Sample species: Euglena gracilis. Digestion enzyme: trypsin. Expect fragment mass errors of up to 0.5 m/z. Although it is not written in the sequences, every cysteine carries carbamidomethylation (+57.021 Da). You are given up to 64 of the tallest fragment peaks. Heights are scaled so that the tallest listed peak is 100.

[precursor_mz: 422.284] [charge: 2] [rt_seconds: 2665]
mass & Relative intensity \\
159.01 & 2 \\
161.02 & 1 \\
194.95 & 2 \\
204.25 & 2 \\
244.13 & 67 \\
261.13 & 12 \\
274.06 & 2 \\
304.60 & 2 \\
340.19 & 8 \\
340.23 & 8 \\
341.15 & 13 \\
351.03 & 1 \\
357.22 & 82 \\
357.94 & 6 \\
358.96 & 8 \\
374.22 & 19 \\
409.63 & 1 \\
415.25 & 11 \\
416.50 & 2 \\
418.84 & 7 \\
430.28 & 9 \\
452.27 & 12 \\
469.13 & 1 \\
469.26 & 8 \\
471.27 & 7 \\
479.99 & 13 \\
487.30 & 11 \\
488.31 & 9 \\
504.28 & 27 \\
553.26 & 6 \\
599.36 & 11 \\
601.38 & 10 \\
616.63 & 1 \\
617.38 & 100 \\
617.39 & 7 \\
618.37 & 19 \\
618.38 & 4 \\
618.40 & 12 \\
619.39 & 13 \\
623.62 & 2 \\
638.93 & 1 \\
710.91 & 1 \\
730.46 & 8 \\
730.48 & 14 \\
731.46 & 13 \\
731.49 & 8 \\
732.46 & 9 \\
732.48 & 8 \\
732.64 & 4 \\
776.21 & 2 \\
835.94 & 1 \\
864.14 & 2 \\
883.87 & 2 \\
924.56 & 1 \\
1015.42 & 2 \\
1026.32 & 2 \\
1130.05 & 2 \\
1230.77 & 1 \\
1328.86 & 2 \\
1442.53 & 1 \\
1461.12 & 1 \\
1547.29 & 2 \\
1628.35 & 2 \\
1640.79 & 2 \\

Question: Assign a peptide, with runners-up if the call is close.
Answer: IILFLPK
Estimated confidence: firm, 99%

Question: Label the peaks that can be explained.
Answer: 244.13 y2; 357.22 y3; 504.28 y4; 617.38 y5; 730.48 y6; 340.19 b3; 487.30 b4; 599.36 y5-H2O; 469.26 b4-H2O

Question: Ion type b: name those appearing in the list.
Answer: b3 and b4.

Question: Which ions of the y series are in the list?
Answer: y2, y3, y4, y5 and y6.

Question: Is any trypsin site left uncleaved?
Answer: No site was missed.

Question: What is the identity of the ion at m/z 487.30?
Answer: m/z 487.30, ion b4, the first 4 residues (IILF), charge 1+.